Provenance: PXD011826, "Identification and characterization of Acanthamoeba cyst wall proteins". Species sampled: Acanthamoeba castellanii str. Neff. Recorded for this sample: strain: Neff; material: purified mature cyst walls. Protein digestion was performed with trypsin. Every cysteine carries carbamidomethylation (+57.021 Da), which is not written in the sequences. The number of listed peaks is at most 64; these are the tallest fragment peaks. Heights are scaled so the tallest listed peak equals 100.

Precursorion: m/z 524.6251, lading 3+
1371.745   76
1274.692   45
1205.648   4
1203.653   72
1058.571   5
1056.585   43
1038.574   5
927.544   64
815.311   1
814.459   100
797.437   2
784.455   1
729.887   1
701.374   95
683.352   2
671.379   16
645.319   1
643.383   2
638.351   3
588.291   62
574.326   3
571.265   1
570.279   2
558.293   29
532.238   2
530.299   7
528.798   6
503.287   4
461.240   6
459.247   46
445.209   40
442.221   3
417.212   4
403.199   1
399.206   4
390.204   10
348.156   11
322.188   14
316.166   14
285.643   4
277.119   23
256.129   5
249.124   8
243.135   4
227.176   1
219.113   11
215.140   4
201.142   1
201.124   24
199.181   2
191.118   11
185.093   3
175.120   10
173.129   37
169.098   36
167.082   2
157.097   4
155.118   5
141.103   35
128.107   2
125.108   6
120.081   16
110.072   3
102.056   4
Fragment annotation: 175.120 (y1+ +R); 322.188 (y2+ +F); 459.247 (y3+ +H); 588.291 (y4+ +E); 701.374 (y5+ +L); 814.459 (y6+ +L); 927.544 (y7+ +I); 1056.585 (y8+ +E); 528.798 (y8++); 1203.653 (y9+ +F); 1274.692 (y10+ +A); 1371.745 (y11+ +P); 729.887 (y12++ +S); 201.124 (b2+ +LS); 645.319 (b6+); 442.221 (y3-NH3+); 570.279 (y4-H2O+); 571.265 (y4-NH3+); 285.643 (y4-H2O++); 797.437 (y6-NH3+); 1038.574 (y8-H2O+); 173.129 (a2+); 141.103 (int PA-CO); 157.097 (int SP-CO); 167.082 (int SP-H2O); 169.098 (int PA); 185.093 (int SP); 191.118 (int AF-CO); 199.181 (int IL-CO); 215.140 (int EI-CO); 219.113 (int AF); 227.176 (int IL); 243.135 (int EI); 249.124 (int FE-CO); 256.129 (int SPA); 277.119 (int FE); 316.166 (int PAF); 348.156 (int AFE); 390.204 (int FEI); 403.199 (int SPAF); 445.209 (int PAFE); 461.240 (int AFEI); 503.287 (int FEIL); 558.293 (int PAFEI); 671.379 (int PAFEIL); 102.056 (Imm-E); 110.072 (Imm-H); 120.081 (Imm-F)
Call: LSPAFEILLEHFR (confidence 0.99)
Molecular formula: C75H114N18O19 | Monoisotopic mass: 1570.8508 Da | Precursor error: +1.7 ppm | Neutral mass: 1570.853 Da